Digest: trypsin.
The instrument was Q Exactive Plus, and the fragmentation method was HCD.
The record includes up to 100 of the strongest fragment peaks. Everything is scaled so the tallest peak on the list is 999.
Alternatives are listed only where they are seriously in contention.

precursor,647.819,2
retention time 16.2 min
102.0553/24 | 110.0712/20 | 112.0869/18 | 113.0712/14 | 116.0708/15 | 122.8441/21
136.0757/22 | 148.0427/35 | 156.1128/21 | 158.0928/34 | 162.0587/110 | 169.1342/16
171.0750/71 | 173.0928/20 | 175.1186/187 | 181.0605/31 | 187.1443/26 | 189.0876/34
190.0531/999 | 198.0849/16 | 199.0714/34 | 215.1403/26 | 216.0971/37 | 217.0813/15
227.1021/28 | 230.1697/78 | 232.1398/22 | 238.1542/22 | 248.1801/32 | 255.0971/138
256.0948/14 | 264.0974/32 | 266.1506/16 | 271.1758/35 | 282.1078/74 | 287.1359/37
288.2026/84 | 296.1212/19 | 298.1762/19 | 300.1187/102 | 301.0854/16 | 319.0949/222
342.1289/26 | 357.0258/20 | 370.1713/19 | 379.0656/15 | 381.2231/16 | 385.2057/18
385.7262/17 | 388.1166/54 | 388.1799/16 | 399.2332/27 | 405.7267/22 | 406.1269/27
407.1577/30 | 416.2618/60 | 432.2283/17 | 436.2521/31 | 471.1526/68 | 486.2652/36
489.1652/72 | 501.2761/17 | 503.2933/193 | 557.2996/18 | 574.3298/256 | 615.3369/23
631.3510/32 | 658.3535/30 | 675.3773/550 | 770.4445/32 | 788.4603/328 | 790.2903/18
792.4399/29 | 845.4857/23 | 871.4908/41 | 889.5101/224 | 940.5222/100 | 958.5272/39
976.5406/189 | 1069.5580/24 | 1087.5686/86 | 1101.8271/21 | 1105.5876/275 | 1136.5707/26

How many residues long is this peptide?
Length: 11 residues.

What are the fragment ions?
175.1186 → y1
288.2026 → y2
416.2618 → y3
503.2933 → y4
574.3298 → y5
675.3773 → y6
788.4603 → y7
889.5101 → y8
976.5406 → y9
1105.5876 → y10
190.0531 → b1
319.0949 → b2
406.1269 → b3
158.0928 → y1-NH3
271.1758 → y2-NH3
399.2332 → y3-NH3
486.2652 → y4-NH3
557.2996 → y5-NH3
658.3535 → y6-NH3
770.4445 → y7-H2O
385.7262 → y7-H2O++
871.4908 → y8-H2O
436.2521 → y8-H2O++
958.5272 → y9-H2O
1087.5686 → y10-H2O
255.0971 → b2-CH4SO
301.0854 → b2-H2O
342.1289 → b3-CH4SO
388.1166 → b3-H2O
489.1652 → b4-H2O
162.0587 → a1
171.0750 → internal-ST-H2O
173.0928 → internal-TA
187.1443 → internal-TL-CO
189.0876 → internal-ST
198.0849 → internal-SQ-H2O
199.0714 → internal-ES-H2O
215.1403 → internal-TL
216.0971 → internal-SQ
217.0813 → internal-ES
287.1359 → internal-ASQ
388.1799 → internal-TASQ
102.0553 → immonium E
112.0869 → immonium R-NH3

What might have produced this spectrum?
[+42.0106]-M[+15.9949]ESTLTASQIR
Estimated probability: 99%

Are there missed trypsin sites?
None present.